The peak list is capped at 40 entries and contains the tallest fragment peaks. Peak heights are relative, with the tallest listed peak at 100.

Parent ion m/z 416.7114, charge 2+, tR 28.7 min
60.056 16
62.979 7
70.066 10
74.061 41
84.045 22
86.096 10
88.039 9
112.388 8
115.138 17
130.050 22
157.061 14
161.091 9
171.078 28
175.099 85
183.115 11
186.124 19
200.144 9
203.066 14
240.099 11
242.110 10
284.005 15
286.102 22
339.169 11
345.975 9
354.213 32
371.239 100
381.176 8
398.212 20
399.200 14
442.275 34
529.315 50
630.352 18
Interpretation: DSTSAPVR
ID confidence: confident
Lower-ranked matches: -
Modified residues: none | Elemental formula: C33H57N11O14 | Calculated mass: 831.4086 Da | Precursor error: -0.5 ppm | From protein: Glutamyl-tRNA(Gln) amidotransferase subunit A (gatA, Q04M41) | Taxon: Streptococcus pneumoniae | Precursor neutral mass: 831.408 Da | Order not shown by the fragments: D1-S2, T3-S4, P6-R8
Peak identities: 371.239 (y3) | 442.275 (y4) | 630.352 (y6) | 203.066 (b2) | 354.213 (y3-17) | 286.102 (b3-18) | 88.039 (a1) | 70.066 (immonium P) | 74.061 (immonium T)

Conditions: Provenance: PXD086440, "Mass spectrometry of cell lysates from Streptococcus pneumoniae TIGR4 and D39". Species listed for the study: Streptococcus pneumoniae TIGR4 and Streptococcus pneumoniae D39. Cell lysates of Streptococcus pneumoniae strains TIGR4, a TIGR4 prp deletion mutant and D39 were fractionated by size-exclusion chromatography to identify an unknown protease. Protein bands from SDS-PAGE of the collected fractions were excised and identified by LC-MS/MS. Digestion: trypsin. What were the spectra measured on? Q Exactive HF.